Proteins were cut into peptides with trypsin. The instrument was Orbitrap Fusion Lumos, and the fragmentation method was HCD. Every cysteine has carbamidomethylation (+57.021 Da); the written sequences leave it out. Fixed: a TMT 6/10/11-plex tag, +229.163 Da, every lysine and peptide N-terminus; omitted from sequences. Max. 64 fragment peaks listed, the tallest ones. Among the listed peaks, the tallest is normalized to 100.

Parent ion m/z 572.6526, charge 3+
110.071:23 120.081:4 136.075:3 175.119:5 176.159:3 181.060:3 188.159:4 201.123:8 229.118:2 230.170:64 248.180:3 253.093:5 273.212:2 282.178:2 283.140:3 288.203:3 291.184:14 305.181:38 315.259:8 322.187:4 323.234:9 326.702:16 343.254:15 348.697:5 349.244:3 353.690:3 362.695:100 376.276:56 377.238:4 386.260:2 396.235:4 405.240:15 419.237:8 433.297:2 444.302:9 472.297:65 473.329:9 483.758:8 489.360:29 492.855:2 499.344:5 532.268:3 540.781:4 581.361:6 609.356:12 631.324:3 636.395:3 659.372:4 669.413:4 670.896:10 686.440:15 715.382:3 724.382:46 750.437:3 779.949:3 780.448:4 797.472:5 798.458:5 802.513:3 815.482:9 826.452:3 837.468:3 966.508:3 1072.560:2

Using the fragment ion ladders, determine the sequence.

Precursor m/z = 572.6526, charge = 3+, neutral mass = 1714.936 Da.

For the y series, read from the C-terminus and start from water plus a proton (19.018):
y1 376.276: +357.258 = K(+229.16)
y2 489.360: +113.084 = L/I
y3 636.395: +147.035 = M(+15.99)
y4 750.437: +114.042 = N
Whole peptide (MH+) minus the last y ion: 965.51 = a gap, not read here

From the N-terminus, the b series, with one proton (1.007) as its origin:
b1 343.254: +342.247 = L/I with the terminal +229.16
b2 472.297: +129.043 = E
b3 609.356: +137.059 = H
b4 724.382: +115.026 = D
b5 837.468: +113.086 = L/I
b6 966.508: +129.040 = E

Matched to LEHDIENM(ox)LK, 1714.933 Da calc. Note that the steps do not separate L from I.

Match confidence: confident, 99%
Matched peaks:
- 362.695: b4++
- 472.297: b2
- 230.170: tag ion
- 376.276: y1
- 724.382: b4
- 305.181: b3++
- 489.360: y2
- 110.071: imm H
- 343.254: b1
- 686.440: y4-CH4SO
- 609.356: b3
- 444.302: a2
- 815.482: y5-CH4SO
- 315.259: a1
- 201.123: int. DI-CO
- 419.237: b5++
- 483.758: b6++
- 581.361: a3
- 253.093: int. HD
- 540.781: b7++
- 837.468: b5
- 353.690: b4-H2O++
- 636.395: y3
- 966.508: b6
- 750.437: y4
- 532.268: b7-NH3++
- 229.118: int. DI